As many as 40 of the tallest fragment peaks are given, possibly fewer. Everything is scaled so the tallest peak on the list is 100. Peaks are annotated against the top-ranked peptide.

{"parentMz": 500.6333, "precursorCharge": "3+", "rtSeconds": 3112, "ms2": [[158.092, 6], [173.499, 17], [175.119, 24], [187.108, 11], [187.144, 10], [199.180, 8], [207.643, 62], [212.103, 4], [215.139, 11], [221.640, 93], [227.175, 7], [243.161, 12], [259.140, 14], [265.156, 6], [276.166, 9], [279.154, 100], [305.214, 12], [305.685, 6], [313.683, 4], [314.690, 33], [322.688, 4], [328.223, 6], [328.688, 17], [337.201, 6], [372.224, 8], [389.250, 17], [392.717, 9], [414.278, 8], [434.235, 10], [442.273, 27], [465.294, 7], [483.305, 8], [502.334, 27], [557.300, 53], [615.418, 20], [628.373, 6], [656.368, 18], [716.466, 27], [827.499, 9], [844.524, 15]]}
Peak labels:
| m/z | ion |
|---|---|
| 175.119 | y1 |
| 276.166 | y2 |
| 389.250 | y3 |
| 502.334 | y4 |
| 615.418 | y5 |
| 716.466 | y6 |
| 844.524 | y7 |
| 442.273 | b1 |
| 221.640 | b1^2 |
| 557.300 | b2 |
| 279.154 | b2^2 |
| 656.368 | b3 |
| 328.688 | b3^2 |
| 392.717 | b4^2 |
| 158.092 | y1-NH3 |
| 259.140 | y2-NH3 |
| 372.224 | y3-NH3 |
| 827.499 | y7-NH3 |
| 434.235 | b5-H2O^2 |
| 414.278 | a1 |
| 628.373 | a3 |
| 187.144 | internal TL-CO |
| 199.180 | internal LL-CO |
| 215.139 | internal TL |
| 227.175 | internal LL |
| 328.223 | internal TLL |
| 305.214 | cleaved tag |
Rank 1: (+304.21)-HDVQTLLLTR
Match probability: 99%
Next best: -
Modifications: a TMTpro tag on the N-terminus | Molecular formula: C60[13C]7H115N17[15N]2O19 | Theoretical neutral mass: 1498.8792 Da | Bonds covered: 9 of 9 | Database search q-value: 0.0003 | Neutral mass: 1498.878 Da | Order not fixed by the main ion series: none

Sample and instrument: The sample was taken from Rattus norvegicus. The sample: material: whole brain. The proteins were cleaved with trypsin. Run on Orbitrap Fusion, fragmented with HCD.